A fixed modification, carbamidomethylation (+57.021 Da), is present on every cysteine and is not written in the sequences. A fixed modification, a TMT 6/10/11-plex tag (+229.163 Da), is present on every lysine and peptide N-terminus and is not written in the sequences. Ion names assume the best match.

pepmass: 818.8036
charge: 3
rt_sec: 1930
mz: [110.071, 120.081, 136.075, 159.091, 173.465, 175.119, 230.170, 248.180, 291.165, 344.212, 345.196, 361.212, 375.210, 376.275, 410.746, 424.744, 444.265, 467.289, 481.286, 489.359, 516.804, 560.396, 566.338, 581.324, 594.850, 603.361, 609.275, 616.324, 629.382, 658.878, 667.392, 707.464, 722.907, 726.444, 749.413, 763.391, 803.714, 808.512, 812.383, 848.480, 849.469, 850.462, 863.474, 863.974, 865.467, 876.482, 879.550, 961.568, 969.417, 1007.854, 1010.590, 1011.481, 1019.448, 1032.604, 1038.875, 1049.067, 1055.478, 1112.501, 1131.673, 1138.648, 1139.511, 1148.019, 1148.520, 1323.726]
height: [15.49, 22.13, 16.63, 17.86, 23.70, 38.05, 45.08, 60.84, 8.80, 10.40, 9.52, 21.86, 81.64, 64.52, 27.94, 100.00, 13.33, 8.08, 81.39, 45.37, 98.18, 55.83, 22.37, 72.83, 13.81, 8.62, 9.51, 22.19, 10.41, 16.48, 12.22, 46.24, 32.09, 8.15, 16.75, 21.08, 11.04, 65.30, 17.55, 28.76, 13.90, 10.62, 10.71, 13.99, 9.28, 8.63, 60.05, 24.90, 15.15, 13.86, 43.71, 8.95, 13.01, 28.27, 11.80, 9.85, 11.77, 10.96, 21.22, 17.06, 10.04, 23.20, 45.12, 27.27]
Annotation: 376.28 -> y1 +K; 489.36 -> y2 +L; 560.40 -> y3 +A; 707.46 -> y4 +F; 808.51 -> y5 +T; 879.55 -> y6 +A; 1010.59 -> y7 +M; 1138.65 -> y8 +Q; 1323.73 -> y10 +GQ; 345.20 -> b1 +D; 444.27 -> b2 +V; 581.32 -> b3 +H; 291.17 -> b3++; 749.41 -> b5 +PA; 375.21 -> b5++; 848.48 -> b6 +V; 424.74 -> b6++; 961.57 -> b7 +L; 481.29 -> b7++; 1032.60 -> b8 +A; 516.80 -> b8++; 1131.67 -> b9 +V; 566.34 -> b9++; 594.85 -> b10++ +G; 658.88 -> b11++ +Q; 722.91 -> b12++ +Q; 865.47 -> b15-H2O++; 110.07 -> imm. H; 120.08 -> imm. F; 230.17 -> intact tag
Candidate: DVHPAVLAVGQQMATFALK
Match confidence: very high, 99%
Other contenders: none
Modifications: only the fixed ones | Formula: C106[13C]8H186N26[15N]2O29S | Error: +0.8 ppm | Explained intensity: 67% | Cleavages seen: 17 of 18 | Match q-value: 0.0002 | Species: Chaetomium thermophilum | Measured neutral mass: 2453.389 Da | Order not fixed by the main ion series: P4-A5

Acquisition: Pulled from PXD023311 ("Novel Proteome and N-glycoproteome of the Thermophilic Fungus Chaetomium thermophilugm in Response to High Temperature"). The sample was sourced from Thermochaetoides thermophila. The digestion used trypsin. How were the spectra acquired? On Q Exactive Plus, using HCD.